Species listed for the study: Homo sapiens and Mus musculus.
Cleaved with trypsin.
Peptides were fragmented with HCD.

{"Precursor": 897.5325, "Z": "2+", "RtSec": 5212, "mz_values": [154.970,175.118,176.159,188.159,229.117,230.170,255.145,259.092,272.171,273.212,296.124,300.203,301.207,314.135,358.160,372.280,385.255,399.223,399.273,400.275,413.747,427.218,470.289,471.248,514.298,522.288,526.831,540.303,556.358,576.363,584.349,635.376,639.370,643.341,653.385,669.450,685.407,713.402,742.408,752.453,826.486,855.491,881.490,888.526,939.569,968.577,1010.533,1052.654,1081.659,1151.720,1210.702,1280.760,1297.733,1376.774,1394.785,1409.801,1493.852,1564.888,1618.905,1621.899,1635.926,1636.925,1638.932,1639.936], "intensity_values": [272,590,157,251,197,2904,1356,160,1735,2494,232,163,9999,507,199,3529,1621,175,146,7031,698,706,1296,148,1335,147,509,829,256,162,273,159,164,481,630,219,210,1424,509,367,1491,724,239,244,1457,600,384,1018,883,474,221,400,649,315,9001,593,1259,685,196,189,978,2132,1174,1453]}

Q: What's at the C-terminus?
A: Residue: arginine (R).

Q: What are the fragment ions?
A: 175.118 = y1 +R, 272.171 = y2 +P, 385.255 = y3 +I, 514.298 = y4 +E, 643.341 = y5 +E, 742.408 = y6 +V, 855.491 = y7 +L, 968.577 = y8 +L, 1081.659 = y9 +L, 1210.702 = y10 +E, 1297.733 = y11 +S, 1394.785 = y12 +P, 1493.852 = y13 +V, 301.207 = b1 +(+229.16)-A, 400.275 = b2 +V, 713.402 = b5 +PSE, 826.486 = b6 +L, 939.569 = b7 +L, 1052.654 = b8 +L, 1151.720 = b9 +V, 1280.760 = b10 +E, 1409.801 = b11 +E, 255.145 = y2-NH3, 1376.774 = y12-H2O, 273.212 = a1, 372.280 = a2, 685.407 = a5, 888.526 = precursor-H2O++, 229.117 = int VE, 259.092 = int EE, 296.124 = int PSE-H2O, 314.135 = int PSE, 358.160 = int VEE, 427.218 = int PSEL, 471.248 = int LVEE, 540.303 = int PSELL, 653.385 = int PSELLL, 230.170 = whole tag

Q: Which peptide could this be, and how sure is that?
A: (+229.16)-AVPSELLLVEEIPR [99%]

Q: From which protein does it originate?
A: Malonate--CoA ligase ACSF3, mitochondrial (Acsf3, Q3URE1, Mus musculus), residues 543 to 556.

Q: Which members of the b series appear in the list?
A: b1, b2, b5, b6, b7, b8, b9, b10 and b11.

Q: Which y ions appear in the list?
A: y1, y2, y3, y4, y5, y6, y7, y8, y9, y10, y11, y12 and y13.